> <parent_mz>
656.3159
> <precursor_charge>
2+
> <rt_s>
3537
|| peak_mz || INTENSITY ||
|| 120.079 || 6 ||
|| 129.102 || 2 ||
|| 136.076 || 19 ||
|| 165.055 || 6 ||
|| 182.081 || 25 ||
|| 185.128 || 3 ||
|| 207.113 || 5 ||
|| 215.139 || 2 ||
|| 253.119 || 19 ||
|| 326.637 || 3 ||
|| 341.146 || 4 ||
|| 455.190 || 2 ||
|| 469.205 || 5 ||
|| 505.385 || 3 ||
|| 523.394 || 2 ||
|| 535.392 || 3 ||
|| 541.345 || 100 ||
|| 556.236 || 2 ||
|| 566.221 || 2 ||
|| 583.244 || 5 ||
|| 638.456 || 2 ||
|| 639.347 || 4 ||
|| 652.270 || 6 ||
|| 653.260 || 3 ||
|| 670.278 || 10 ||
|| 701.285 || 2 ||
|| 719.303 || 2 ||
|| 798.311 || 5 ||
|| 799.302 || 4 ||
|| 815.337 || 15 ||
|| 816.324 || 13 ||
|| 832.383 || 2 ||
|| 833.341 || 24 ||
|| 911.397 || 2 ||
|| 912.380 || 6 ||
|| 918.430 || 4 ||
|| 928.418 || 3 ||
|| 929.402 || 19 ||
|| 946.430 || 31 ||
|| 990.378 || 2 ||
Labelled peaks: y(1) = 182.081, y(2) = 253.119, b(3) = 341.146, b(4) = 455.190, b(5) = 583.244, b(6) = 670.278, b(7) = 833.341, b(8) = 946.430, b(5)-NH3 = 566.221, b(6)-H2O = 652.270, b(6)-NH3 = 653.260, b(7)-H2O = 815.337, b(7)-NH3 = 816.324, b(8)-H2O = 928.418, b(8)-NH3 = 929.402, a(8) = 918.430, internal IA = 185.128, internal PENQ = 469.205, internal PENQS = 556.236, internal PENQSY = 719.303, imm(Y) = 136.076
Putative peptide: NPENQSYLIAY
How sure: 0.99
Also possible: none close
Elemental formula: C59H86N14O20 | Theoretical neutral mass: 1310.6143 Da | Precursor mass error: +2.3 ppm | Cleavages seen: 8 of 10 | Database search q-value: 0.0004 | Residues whose order the peaks leave open: N1-E3

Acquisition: Species of origin: Homo sapiens. Cryomilled cell lysis, HLA-I immunoaffinity purification with W6/32, acid elution, RP-HPLC fractionation pooled into 9 pools, iRT peptides spiked; DDA LC-MS/MS on Q Exactive Plus. Experimental condition: strain: C1R.B*35:01; material: B-lymphoblastoid cells; genotype: transfected with HLA-B*35:01; treatment: uninfected; extract: HLA class I peptides immunopurified with W6/32 antibody; fraction: pool 9. Protease: none.